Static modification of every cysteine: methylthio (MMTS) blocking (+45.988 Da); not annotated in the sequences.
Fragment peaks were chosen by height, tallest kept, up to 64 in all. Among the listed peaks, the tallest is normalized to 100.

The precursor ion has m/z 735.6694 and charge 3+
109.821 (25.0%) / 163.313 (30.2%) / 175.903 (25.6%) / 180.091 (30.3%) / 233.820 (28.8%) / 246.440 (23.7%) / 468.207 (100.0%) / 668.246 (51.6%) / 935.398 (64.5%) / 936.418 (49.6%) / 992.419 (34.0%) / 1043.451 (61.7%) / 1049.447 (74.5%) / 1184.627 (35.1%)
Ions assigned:
m/z 468.207: y8++
m/z 1049.447: y10
m/z 935.398: y8
m/z 1043.451: b10
m/z 668.246: y5
m/z 992.419: y9
Likeliest peptide: TAIHTAAMDMLGGPGIESQCR
Reliability: very likely
Also possible: none
PTMs: only the fixed ones; Elemental formula: C89H149N27O30S4; Monoisotopic mass: 2203.9847 Da; Explained intensity: 61%; Cleavages seen: 5 of 20; From protein: Hydroxysteroid dehydrogenase-like protein 2 (HSDL2, Q6YN16); Position in protein: 199-219

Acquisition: The material is from Homo sapiens. Enzyme: trypsin. Instrument: Q Exactive HF-X.